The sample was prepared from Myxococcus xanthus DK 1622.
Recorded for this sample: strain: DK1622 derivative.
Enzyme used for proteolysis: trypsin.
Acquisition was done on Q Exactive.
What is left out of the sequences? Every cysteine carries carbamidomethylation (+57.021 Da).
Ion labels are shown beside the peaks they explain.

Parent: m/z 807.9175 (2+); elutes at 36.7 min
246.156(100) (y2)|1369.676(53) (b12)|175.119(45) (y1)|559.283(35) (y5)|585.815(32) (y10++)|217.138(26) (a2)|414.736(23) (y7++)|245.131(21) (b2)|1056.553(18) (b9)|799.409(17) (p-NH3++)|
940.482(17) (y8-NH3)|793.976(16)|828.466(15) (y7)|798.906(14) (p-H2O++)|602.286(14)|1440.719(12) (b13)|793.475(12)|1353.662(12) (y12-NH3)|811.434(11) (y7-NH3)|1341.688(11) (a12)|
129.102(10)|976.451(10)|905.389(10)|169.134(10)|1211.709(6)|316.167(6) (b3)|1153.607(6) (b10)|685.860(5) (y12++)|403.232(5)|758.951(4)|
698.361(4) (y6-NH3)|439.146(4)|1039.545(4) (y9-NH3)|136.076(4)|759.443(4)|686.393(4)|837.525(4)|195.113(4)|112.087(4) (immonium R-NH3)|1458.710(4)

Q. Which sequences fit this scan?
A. IMAENVELRPSEAR
Probability: 0.99

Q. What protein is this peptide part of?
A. Uncharacterized protein (MXAN_4211, Q1D4N7), residues 339 to 352.

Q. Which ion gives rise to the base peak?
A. The peak at m/z 246.156 belongs to y2, i.e. the last 2 residues (AR), charge 1+.